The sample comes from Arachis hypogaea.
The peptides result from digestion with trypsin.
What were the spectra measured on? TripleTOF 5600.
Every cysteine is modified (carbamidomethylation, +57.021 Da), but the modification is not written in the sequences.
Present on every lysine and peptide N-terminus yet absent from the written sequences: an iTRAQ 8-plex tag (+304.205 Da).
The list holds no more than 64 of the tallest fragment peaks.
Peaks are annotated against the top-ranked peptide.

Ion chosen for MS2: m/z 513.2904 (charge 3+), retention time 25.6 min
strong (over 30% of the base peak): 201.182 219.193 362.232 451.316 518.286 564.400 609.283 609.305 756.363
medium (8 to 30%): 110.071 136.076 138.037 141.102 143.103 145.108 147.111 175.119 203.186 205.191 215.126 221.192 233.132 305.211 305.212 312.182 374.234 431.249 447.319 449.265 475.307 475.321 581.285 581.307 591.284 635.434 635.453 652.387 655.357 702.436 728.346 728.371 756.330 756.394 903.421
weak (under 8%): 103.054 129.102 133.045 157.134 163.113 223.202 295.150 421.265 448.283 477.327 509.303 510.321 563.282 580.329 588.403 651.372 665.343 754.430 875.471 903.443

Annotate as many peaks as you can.
451.316 is y1 +K, 564.400 is y2 +L, 635.434 is y3 +A, 362.232 is b1 +G, 449.265 is b2 +S, 756.363 is b4 +CF, 903.443 is b5 +F, 431.249 is b2-H2O, 591.284 is b3-H2O, 421.265 is a2, 581.307 is a3, 728.371 is a4, 305.212 is cleaved tag

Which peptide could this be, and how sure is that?
GSCFFALK (very strong)

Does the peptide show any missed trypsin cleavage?
Count: 0.

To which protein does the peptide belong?
EGF-like domain-containing protein (Ahy_A09g042227, A0A445BF67), residues 103 to 110 (shared; other genes: 2).